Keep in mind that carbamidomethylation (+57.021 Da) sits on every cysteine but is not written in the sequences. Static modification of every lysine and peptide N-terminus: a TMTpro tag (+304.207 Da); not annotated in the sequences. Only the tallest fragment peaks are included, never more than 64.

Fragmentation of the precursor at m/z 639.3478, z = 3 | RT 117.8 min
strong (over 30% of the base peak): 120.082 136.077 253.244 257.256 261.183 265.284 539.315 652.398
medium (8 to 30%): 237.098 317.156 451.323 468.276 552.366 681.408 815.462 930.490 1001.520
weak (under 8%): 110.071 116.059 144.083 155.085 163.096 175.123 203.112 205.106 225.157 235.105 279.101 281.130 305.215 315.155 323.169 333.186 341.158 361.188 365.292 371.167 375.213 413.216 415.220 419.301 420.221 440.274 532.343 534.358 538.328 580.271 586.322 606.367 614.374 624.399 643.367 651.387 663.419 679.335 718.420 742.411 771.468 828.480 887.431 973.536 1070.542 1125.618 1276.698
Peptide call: YALYDASFETK
Probability: 99%
Next best: none in contention
PTMs: only the fixed ones
Molecular formula: C77[13C]14H136N14[15N]4O26
Calculated monoisotopic mass: 1915.0224 Da
Matched intensity: 47%
Bonds covered: 10 of 10
Protein's organism: Cricetulus griseus
Neutral mass: 1915.022 Da
Interpreted peaks: 120.082 -> imm(F), 136.077 -> imm(Y), 305.215 -> tag ion, 451.323 -> y1, 468.276 -> b1, 534.358 -> y2-H2O, 539.315 -> b2, 552.366 -> y2, 624.399 -> a3, 652.398 -> b3, 681.408 -> y3, 815.462 -> b4, 828.480 -> y4, 930.490 -> b5, 973.536 -> a6, 1001.520 -> b6, 1070.542 -> b7-H2O

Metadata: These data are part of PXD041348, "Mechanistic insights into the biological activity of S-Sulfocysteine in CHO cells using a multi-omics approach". Species of origin: Cricetulus griseus. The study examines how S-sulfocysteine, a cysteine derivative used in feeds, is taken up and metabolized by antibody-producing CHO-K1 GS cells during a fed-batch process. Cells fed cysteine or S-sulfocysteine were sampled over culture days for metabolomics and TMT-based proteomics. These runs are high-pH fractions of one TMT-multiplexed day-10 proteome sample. Proteolytic enzyme: trypsin. Mass spectrometer used: timsTOF Pro.